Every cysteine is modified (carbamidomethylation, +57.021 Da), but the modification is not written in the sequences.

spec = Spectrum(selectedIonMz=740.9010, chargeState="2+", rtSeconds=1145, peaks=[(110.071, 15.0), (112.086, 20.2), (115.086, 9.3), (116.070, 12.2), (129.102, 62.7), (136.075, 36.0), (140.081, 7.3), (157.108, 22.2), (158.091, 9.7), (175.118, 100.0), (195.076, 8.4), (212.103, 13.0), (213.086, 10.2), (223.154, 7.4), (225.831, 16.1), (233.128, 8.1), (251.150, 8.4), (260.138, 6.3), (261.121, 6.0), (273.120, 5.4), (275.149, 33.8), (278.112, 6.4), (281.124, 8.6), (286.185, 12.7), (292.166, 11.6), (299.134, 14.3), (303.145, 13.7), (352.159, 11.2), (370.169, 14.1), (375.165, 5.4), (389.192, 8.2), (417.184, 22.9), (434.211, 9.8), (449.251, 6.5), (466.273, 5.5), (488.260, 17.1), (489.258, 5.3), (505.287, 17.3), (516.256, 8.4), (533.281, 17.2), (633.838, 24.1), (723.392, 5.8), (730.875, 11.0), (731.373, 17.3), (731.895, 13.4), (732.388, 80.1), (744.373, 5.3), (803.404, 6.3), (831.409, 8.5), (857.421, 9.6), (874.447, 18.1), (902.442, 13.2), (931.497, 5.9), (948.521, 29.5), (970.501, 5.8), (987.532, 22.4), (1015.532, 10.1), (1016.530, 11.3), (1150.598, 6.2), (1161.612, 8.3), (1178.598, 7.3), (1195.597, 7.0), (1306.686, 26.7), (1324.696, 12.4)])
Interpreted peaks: y1 = 175.118 | y3 = 466.273 | y8 = 948.521 | y11 = 1324.696 | b3 = 434.211 | b4 = 533.281 | b6 = 744.373 | b7 = 831.409 | b8 = 902.442 | b9 = 1015.532 | b10 = 1178.598 | b11 = 1306.686 | y1-H2O = 157.108 | y1-NH3 = 158.091 | y2-NH3 = 286.185 | y3-NH3 = 449.251 | y8-NH3 = 931.497 | b2-NH3 = 303.145 | b3-NH3 = 417.184 | b4-NH3 = 516.256 | a4 = 505.287 | a8 = 874.447 | a9 = 987.532 | a10 = 1150.598 | parent-H2O++ = 731.895 | parent-NH3++ = 732.388 | PN internal = 212.103 | NSA internal = 273.120 | YN internal = 278.112 | PNS-H2O internal = 281.124 | YK internal = 292.166 | PNS internal = 299.134 | PNSA internal = 370.169 | imm. R-NH3 = 112.086 | imm. Y = 136.075 | b9 13C = 1016.530
Proposed sequence: RYNVPNSAIYKR (prob. 0.99)
PTMs: none; Elemental formula: C66H105N21O18; Intensity explained: 65%; Bonds covered: 9 of 11; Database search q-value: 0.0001; Organism: Homo sapiens; Observed mass: 1479.787 Da

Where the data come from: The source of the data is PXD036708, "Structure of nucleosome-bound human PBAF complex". Source species: Homo sapiens. Recorded for this sample: strain: Expi293F; material: purified recombinant PBAF complex bound to acetylated nucleosome; treatment: DSS cross-linking with ADP-BeF3. The proteins were cleaved with trypsin. Run on Q Exactive, fragmented with HCD.